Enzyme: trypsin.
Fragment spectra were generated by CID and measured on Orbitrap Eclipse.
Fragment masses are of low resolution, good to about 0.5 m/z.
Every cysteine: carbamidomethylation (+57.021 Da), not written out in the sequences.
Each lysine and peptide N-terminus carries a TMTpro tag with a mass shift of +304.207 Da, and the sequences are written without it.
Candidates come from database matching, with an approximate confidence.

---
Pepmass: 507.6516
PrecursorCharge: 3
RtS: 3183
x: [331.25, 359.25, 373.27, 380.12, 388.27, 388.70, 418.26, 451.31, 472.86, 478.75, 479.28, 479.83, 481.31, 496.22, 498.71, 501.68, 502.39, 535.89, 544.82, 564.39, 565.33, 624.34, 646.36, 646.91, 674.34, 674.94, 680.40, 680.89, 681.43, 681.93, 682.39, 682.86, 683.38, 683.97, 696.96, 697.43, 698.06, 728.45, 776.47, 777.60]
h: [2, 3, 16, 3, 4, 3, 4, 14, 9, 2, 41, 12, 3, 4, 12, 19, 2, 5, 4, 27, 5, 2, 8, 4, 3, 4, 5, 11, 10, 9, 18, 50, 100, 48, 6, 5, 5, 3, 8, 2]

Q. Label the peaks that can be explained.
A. y1 at 451.31, y2 at 564.39, y4 at 776.47, y4(2+) at 388.70, b1 at 418.26, b4(2+) at 373.27, b6(2+) at 479.28, b7(2+) at 535.89, prec-18(3+) at 501.68, y2 iso1 at 565.33, y4 iso1 at 777.60

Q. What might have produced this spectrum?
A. IGNRPDLK
Confidence: confident

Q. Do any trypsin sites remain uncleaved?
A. No missed sites.